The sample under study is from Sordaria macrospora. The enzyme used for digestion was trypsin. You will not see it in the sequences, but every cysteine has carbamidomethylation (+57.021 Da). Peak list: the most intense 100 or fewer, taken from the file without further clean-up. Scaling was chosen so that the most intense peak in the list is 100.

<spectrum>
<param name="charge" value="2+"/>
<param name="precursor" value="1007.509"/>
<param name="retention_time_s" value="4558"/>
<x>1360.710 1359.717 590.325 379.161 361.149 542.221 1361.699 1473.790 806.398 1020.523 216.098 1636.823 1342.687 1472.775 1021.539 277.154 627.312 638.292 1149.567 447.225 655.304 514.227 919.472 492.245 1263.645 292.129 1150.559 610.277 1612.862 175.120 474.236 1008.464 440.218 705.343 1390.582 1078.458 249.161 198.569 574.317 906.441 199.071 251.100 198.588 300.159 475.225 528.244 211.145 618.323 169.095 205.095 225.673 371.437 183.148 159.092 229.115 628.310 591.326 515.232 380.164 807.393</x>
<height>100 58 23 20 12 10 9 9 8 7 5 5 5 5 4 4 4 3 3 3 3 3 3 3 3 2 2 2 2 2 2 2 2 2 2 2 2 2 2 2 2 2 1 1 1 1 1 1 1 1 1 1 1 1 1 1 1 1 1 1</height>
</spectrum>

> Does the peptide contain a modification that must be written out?
Modifications to report: none.

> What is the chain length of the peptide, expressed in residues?
The peptide is 18 residues long.

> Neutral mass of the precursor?
Neutral mass = 2 × (m/z − 1.00728) = 2013.003 Da.

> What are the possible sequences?
1. YSQYLPLETITDGASSLR - almost certain, 99%

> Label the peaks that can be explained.
175.120 y(1), 183.148 internal-LP-CO, 211.145 internal-LP, 216.098 internal-SQ, 251.100 b(2), 277.154 internal-YL, 292.129 internal-QY, 361.149 b(3)-H2O, 379.161 b(3), 380.164 b(3) M+1, 492.245 internal-SQYL, 514.227 a(4), 515.232 a(4) M+1, 542.221 b(4), 590.325 y(6), 591.326 y(6) M+1, 627.312 a(5), 628.310 a(5) M+1, 638.292 b(5)-NH3, 655.304 b(5), 705.343 y(7), 806.398 y(8), 919.472 y(9), 1020.523 y(10), 1149.567 y(11), 1342.687 y(13)-NH3, 1359.717 y(13), 1472.775 y(14)

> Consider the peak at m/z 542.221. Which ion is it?
Identity of m/z 542.221: b(4) - the first 4 residues (YSQY), charge 1+.

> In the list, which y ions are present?
y1, y6, y7, y8, y9, y10, y11, y13 and y14.

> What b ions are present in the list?
b2, b3, b4 and b5.

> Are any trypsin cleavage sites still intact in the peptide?
No missed sites.